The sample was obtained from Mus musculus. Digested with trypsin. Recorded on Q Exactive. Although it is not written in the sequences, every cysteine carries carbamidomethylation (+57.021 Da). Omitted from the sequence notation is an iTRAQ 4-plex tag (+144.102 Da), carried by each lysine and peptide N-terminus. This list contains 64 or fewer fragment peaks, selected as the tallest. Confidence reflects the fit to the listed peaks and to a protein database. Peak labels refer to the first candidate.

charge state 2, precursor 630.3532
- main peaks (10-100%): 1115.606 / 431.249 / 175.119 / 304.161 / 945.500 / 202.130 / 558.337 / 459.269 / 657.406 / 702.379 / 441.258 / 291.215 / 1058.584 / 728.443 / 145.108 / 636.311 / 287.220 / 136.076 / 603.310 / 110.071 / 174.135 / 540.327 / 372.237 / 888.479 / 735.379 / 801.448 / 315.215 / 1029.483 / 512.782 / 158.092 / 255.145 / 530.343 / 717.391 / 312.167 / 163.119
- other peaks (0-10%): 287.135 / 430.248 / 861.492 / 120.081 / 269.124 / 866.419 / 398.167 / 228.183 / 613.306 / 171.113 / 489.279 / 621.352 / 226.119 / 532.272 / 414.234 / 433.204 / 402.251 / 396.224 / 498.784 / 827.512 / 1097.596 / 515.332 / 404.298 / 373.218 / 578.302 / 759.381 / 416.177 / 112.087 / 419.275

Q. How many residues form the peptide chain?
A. Peptide length = 11 residues.

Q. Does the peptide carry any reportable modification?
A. No, there is none to report.

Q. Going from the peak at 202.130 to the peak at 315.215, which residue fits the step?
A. Gap 113.085: leucine or isoleucine (L/I), residue mass 113.084.

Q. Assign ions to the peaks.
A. y1 +R 175.119 | y2 +E 304.161 | y3 +E 433.204 | y4 +V 532.272 | y5 +A 603.310 | y6 +V 702.379 | y7 +V 801.448 | y8 +S 888.479 | y9 +G 945.500 | y10 +L 1058.584 | b1 +G 202.130 | b2 +L 315.215 | b3 +G 372.237 | b4 +S 459.269 | b5 +V 558.337 | b6 +V 657.406 | b7 +A 728.443 | b8 +V 827.512 | y1-NH3 158.092 | y2-NH3 287.135 | y3-NH3 416.177 | b4-H2O 441.258 | b5-H2O 540.327 | a1 174.135 | a2 287.220 | a5 530.343 | parent-H2O^2+ 621.352 | LG internal 171.113 | imm(R-NH3) 112.087 | tag ion 145.108

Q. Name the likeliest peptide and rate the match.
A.
1) GLGSVVAVEER [0.90]

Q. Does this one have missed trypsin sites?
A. No missed sites.